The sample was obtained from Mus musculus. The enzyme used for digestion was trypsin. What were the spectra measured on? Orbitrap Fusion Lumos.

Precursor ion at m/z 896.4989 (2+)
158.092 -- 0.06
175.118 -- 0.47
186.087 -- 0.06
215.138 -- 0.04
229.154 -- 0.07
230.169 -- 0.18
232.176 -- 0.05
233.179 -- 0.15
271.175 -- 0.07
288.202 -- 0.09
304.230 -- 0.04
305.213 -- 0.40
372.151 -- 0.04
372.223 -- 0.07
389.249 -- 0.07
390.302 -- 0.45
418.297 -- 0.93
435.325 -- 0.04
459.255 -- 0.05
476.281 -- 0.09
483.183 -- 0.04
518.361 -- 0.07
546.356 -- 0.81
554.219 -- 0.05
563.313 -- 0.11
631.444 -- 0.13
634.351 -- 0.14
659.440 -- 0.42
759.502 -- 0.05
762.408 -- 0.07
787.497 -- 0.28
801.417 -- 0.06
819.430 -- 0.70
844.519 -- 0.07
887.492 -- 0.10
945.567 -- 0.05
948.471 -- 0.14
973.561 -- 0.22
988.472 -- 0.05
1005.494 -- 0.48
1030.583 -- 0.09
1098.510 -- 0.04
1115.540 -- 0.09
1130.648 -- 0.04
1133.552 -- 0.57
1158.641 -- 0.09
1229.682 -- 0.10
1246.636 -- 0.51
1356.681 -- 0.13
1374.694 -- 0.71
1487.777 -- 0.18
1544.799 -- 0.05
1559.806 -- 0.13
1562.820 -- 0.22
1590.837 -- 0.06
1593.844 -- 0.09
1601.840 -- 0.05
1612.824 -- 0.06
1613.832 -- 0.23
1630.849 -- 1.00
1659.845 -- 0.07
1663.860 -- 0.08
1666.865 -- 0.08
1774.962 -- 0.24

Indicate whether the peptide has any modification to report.
Yes - a TMTpro tag on the N-terminus.

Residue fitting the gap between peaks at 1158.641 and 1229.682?
That is a gap of 71.041, so it matches alanine (A) (residue mass 71.037).

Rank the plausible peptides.
1) (+304.21)-LQIQGEGQASSTIR, almost certain, 99%

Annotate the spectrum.
y1-NH3	158.092
y1	175.118
int QG	186.087
int TI	215.138
y2-NH3	271.175
y2	288.202
whole tag	305.213
int QGEG	372.151
y3-NH3	372.223
y3	389.249
a1	390.302
b1	418.297
y4-NH3	459.255
y4	476.281
a2	518.361
b2	546.356
y5	563.313
a3	631.444
y6	634.351
b3	659.440
a4	759.502
y7	762.408
b4	787.497
y8-H2O	801.417
y8	819.430
b5	844.519
precursor-H2O²⁺	887.492
a6	945.567
y9	948.471
b6	973.561
y10-NH3	988.472
y10	1005.494
b7	1030.583
y11-H2O	1115.540
a8	1130.648
y11	1133.552
b8	1158.641
b9	1229.682
y12	1246.636
y13-H2O	1356.681
y13	1374.694